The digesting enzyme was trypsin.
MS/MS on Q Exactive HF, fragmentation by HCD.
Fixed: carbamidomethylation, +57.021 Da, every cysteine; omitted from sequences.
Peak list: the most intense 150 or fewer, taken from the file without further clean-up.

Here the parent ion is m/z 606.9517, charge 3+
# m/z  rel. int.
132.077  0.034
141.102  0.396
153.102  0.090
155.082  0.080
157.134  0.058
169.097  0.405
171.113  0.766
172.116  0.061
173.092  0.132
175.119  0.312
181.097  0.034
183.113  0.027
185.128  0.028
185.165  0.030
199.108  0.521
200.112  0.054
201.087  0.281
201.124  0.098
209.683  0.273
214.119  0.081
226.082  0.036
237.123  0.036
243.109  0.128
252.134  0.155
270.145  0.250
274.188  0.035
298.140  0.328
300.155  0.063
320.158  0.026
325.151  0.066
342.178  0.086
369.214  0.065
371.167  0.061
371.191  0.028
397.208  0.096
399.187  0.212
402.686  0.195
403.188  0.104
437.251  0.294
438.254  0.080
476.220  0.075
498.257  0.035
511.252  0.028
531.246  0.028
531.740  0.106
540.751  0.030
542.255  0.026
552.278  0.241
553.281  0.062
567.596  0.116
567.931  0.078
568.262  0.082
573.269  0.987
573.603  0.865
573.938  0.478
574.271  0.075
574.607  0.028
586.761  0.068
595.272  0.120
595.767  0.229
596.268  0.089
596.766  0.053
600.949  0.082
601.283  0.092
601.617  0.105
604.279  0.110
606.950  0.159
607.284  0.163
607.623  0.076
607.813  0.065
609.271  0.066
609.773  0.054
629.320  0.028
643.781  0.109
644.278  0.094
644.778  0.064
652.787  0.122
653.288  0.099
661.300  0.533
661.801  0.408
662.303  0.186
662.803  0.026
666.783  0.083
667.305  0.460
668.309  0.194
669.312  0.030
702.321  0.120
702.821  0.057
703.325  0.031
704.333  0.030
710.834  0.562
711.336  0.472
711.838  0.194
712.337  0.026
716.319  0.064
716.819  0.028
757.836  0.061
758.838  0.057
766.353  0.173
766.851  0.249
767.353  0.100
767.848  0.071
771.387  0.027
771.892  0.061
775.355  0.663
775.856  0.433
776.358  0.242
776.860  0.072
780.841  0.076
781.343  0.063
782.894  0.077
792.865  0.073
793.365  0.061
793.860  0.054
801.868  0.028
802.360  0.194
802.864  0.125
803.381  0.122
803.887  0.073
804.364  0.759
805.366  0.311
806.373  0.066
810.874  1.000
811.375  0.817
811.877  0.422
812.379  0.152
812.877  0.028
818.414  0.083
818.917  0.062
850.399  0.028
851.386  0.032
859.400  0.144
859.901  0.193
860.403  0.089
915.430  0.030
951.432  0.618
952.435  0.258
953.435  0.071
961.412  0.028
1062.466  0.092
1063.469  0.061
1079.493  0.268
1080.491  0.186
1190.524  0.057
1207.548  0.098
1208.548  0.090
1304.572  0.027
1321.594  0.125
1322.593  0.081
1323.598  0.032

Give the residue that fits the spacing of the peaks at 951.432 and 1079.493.
The gap equals 128.061 and corresponds to glutamine (Q), which has a residue mass of 128.059.

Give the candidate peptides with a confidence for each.
TPAEVNQQFHDDYVR
Posterior probability: 99%
Also possible: -

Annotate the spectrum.
810.874 = y13^2+ | 573.269 = y14^3+ | 573.603 = y14^3+ isotope | 811.375 = y13^2+ isotope | 171.113 = a2 | 804.364 = y6 | 775.355 = y12^2+ | 951.432 = y7 | 710.834 = y11^2+ | 661.300 = y10^2+ | 199.108 = b2 | 573.938 = y14^3+ 2nd isotope | 711.336 = y11^2+ isotope | 667.305 = y5 | 775.856 = y12^2+ isotope | 811.877 = y13^2+ 2nd isotope | 661.801 = y10^2+ isotope | 169.097 = int PA | 141.102 = int PA-CO | 298.140 = int PAE | 175.119 = y1 | 805.366 = y6 isotope | 437.251 = y3 | 201.087 = int AE | 1079.493 = y8 | 952.435 = y7 isotope | 270.145 = b3 | 766.851 = y12-H2O^2+ isotope | 776.358 = y12^2+ 2nd isotope | 552.278 = y4 | 595.767 = y9-NH3^2+ | 399.187 = b4 | 402.686 = y6^2+ | 802.360 = y13-NH3^2+ | 711.838 = y11^2+ 2nd isotope | 668.309 = y5 isotope | 859.901 = y14^2+ isotope | 662.303 = y10^2+ 2nd isotope | 1080.491 = y8 isotope | 766.353 = y12-H2O^2+ | 607.284 = prec^3+ isotope | 606.950 = prec^3+ | 252.134 = b3-H2O | 812.379 = y13^2+ 3rd isotope | 859.400 = y14^2+ | 173.092 = int AE-CO | 243.109 = int NQ | 1321.594 = y10 | 802.864 = y13-NH3^2+ isotope | 652.787 = y10-NH3^2+ | 595.272 = b6-NH3 | 702.321 = y11-NH3^2+ | 604.279 = y9^2+ | 531.740 = y8-NH3^2+ | 601.617 = prec-H2O^3+ 2nd isotope | 403.188 = y6^2+ isotope | 767.353 = y12-H2O^2+ 2nd isotope | 653.288 = y10-NH3^2+ isotope | 1207.548 = y9 | 397.208 = int PAEV | 601.283 = prec-H2O^3+ isotope | 1062.466 = y8-NH3 | 1208.548 = y9 isotope | 860.403 = y14^2+ 2nd isotope | 596.268 = y9-NH3^2+ isotope | 342.178 = int VNQ | 600.949 = prec-H2O^3+ | 1322.593 = y10 isotope | 214.119 = int VN | 438.254 = y3 isotope | 607.623 = prec^3+ 2nd isotope | 574.271 = y14^3+ 3rd isotope | 476.220 = y7^2+ | 776.860 = y12^2+ 3rd isotope | 953.435 = y7 2nd isotope | 806.373 = y6 2nd isotope | 325.151 = y5-H2O^2+ | 300.155 = int AEV | 553.281 = y4 isotope | 1063.469 = y8-NH3 isotope | 371.167 = int NQQ | 172.116 = a2 isotope | 1190.524 = y9-NH3 | 702.821 = y11-NH3^2+ isotope | 200.112 = b2 isotope | 596.766 = y9-NH3^2+ 2nd isotope | 274.188 = y2 | 498.257 = b5 | 181.097 = b2-H2O | 1323.598 = y10 2nd isotope | 851.386 = b8-NH3 | 703.325 = y11-NH3^2+ 2nd isotope | 669.312 = y5 2nd isotope | 850.399 = b8-H2O | 801.868 = y13-H2O^2+ | 531.246 = y8-H2O^2+ | 511.252 = int PAEVN | 371.191 = a4 | 1304.572 = y10-NH3 | 712.337 = y11^2+ 3rd isotope | 662.803 = y10^2+ 3rd isotope